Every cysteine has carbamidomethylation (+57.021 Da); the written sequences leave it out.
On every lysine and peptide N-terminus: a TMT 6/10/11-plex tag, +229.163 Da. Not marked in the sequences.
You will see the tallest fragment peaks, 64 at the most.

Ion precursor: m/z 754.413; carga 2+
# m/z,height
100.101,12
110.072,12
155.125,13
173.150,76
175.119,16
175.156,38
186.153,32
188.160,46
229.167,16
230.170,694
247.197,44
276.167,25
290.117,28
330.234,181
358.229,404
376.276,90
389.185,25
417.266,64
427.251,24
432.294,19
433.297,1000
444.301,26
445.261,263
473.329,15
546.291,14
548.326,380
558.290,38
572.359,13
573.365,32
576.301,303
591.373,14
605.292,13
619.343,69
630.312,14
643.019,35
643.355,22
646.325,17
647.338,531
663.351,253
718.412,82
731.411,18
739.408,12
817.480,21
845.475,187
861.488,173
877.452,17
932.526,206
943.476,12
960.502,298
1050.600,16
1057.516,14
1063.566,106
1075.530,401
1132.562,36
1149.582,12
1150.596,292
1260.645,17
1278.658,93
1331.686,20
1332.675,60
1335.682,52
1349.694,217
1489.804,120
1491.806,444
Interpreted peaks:
433.297,y2
230.170,whole tag
647.338,b4
358.229,b1
1075.530,b8
548.326,y3
576.301,b3
960.502,b7
1150.596,y9
445.261,b2
663.351,y4
932.526,y7
845.475,b6
330.234,a1
861.488,y6
1063.566,y8
376.276,y1
619.343,a4
417.266,a2
558.290,b3-H2O
290.117,int. SMA
389.185,int. SMAV
427.251,b2-H2O
817.480,a6
646.325,y4-NH3
1057.516,b8-H2O
630.312,b4-NH3
943.476,b7-NH3
Rank 1: QSMAVVDDGK [99%]
Molecular formula: C58[13C]8H112N14[15N]2O21S; Calculated monoisotopic mass: 1506.8118 Da; Explained intensity: 78%; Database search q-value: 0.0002

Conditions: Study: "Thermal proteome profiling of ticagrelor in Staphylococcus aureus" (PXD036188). Source species: Staphylococcus aureus. Conditions of this sample: tmt mix: ticagrelor doses and temperatures (2D thermal proteome profiling). The proteins had been digested by trypsin. Run on Q Exactive.